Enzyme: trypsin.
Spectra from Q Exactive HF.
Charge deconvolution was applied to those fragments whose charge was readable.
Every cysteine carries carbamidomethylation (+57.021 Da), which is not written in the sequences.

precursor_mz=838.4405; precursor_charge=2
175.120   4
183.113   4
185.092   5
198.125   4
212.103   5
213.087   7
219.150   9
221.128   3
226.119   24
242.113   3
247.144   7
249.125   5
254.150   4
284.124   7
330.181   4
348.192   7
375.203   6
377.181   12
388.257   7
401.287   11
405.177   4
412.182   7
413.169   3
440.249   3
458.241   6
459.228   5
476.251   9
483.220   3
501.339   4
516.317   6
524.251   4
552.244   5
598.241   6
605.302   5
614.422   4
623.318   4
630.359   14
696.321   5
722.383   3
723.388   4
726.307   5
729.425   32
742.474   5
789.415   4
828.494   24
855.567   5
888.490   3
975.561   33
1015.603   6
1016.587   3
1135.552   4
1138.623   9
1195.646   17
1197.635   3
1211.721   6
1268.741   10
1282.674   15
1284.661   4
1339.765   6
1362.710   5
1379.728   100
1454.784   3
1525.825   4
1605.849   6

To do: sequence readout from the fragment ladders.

The 2+ precursor at m/z 838.4405 corresponds to a neutral mass of 1674.866 Da.

y series, C-terminal residue first, counted from water plus a proton (19.018):
y1 175.120: +156.102 = R
y3 401.287: +226.167 = possibly L/I + L/I
y4 516.317: +115.030 = D
y5 630.359: +114.042 = N
y6 729.425: +99.066 = V
y7 828.494: +99.069 = V
y8 975.561: +147.067 = F
y9 1138.623: +163.062 = Y
y10 1195.646: +57.023 = G
y11 1282.674: +87.028 = S
y12 1379.728: +97.054 = P
From the last y ion up to MH+: 296.15 = residues left unassigned

That gives [296.15 Da]PSGYFVVND[226.167 Da]R; these steps do not settle the rest.

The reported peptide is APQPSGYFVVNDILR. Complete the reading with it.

296.15 Da is APQ, whose residues add up to 296.148.
226.167 Da is IL, whose residues add up to 226.168.
The peptide's calculated mass is 1674.873 Da.

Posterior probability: 99%
Assigned peaks: 175.12 = y1 +R; 401.29 = y3 +IL; 516.32 = y4 +D; 630.36 = y5 +N; 729.43 = y6 +V; 828.49 = y7 +V; 975.56 = y8 +F; 1138.62 = y9 +Y; 1195.65 = y10 +G; 1282.67 = y11 +S; 1379.73 = y12 +P; 1362.71 = y12-NH3; 377.18 = b4-NH3; 185.09 = internal-PS; 198.13 = internal-PQ-CO; 219.15 = internal-FV-CO; 226.12 = internal-PQ; 242.11 = internal-PSG; 247.14 = internal-FV; 405.18 = internal-PSGY; 552.24 = internal-PSGYF